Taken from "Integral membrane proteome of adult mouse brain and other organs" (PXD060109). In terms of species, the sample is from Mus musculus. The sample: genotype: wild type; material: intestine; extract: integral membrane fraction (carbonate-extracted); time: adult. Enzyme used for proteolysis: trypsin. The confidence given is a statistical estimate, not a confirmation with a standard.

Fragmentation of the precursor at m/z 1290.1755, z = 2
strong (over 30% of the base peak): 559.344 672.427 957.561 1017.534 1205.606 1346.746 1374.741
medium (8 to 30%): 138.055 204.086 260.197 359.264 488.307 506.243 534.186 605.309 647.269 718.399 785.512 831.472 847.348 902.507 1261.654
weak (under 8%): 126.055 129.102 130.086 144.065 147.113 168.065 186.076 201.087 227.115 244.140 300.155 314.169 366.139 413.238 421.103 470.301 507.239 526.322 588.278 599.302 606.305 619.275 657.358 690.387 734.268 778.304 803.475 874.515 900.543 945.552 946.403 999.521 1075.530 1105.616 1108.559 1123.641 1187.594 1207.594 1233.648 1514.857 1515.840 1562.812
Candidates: {"SRFDVILADPFIPC[Trioxidation]GDLLAEVLK": "90%"}
Mods: trioxidation on C14
Molecular formula: C117H187N27O36S
Matched intensity: 82%
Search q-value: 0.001
From protein: UDP-glucuronosyltransferase (Ugt2b34, Q8K154)
Position in protein: 146-168
Order taken from the database: S1-R2, F3-V5, P10-F11
Explained peaks: 129.102 is y1-H2O | 130.086 is y1-NH3 | 147.113 is y1 | 201.087 is int(AE) | 227.115 is b2-NH3 | 244.140 is b2 | 260.197 is y2 | 300.155 is int(LAD) | 314.169 is int(LAE) | 359.264 is y3 | 413.238 is int(ILAD) | 421.103 is int(PC[Trioxidation]GD) | 470.301 is y4-H2O | 488.307 is y4 | 534.186 is int(PC[Trioxidation]GDL) | 559.344 is y5 | 588.278 is b5-NH3 | 605.309 is b5 | 647.269 is int(PC[Trioxidation]GDLL) | 672.427 is y6 | 785.512 is y7 | 803.475 is a7 | 831.472 is b7 | 874.515 is a8 | 900.543 is y8 | 902.507 is b8 | 957.561 is y9 | 999.521 is b9-H2O | 1017.534 is b9 | 1108.559 is y10 | 1187.594 is y11-H2O | 1205.606 is y11 | 1261.654 is b11 | 1346.746 is a12 | 1374.741 is b12 | 1562.812 is y14